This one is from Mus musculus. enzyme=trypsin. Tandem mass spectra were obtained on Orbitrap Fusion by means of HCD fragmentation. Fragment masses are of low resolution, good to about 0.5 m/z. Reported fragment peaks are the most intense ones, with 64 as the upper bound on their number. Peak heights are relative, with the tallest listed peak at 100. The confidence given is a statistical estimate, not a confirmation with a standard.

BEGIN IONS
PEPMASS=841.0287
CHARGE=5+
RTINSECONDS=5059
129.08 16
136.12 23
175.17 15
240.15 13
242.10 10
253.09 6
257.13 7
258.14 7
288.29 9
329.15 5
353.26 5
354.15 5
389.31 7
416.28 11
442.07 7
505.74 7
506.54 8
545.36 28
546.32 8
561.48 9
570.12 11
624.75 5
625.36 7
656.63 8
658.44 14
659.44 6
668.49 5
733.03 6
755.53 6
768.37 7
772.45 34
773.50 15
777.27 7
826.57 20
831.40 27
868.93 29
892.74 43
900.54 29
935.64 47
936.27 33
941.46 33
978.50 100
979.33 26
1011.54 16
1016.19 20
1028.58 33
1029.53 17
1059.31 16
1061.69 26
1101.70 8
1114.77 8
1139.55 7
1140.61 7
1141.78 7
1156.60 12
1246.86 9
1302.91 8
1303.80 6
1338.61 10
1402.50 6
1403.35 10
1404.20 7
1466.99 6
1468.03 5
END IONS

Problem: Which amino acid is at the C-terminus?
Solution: Arginine, i.e. R.

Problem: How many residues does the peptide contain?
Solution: Length: 36 residues.

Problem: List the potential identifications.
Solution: KEMPTPQLSHVSESVNNSIFHQIAEQLQQQNLEQLR (99%)

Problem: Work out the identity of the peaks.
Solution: y1 175.17, y2 288.29, y3 416.28, y4 545.36, y5 658.44, y6 772.45, y7 900.54, y8 1028.58, y9 1156.60, b3 389.31, b12^2 668.49, b13^2 733.03, b22^3 831.40, b23^2 1302.91, b23^3 868.93, b24^2 1338.61, b24^3 892.74, b25^3 935.64, b26^2 1466.99, b26^3 978.50, b27^3 1016.19, y6-17 755.53, y8-17 1011.54, y9-17 1139.55, b2-18 240.15, y4 13C 546.32, y5 13C 659.44, y6 13C 773.50, y8 13C 1029.53

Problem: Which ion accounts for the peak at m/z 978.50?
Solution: For m/z 978.50, the assignment is b26^3: the first 26 residues (KEMPTPQLSHVSESVNNSIFHQIAEQ), charge 3+.

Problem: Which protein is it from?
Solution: SR-related and CTD-associated factor 8 (Scaf8, Q6DID3), residues 281 to 316.

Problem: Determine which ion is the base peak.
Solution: The peak at m/z 978.50 belongs to b26^3, i.e. the first 26 residues (KEMPTPQLSHVSESVNNSIFHQIAEQ), charge 3+.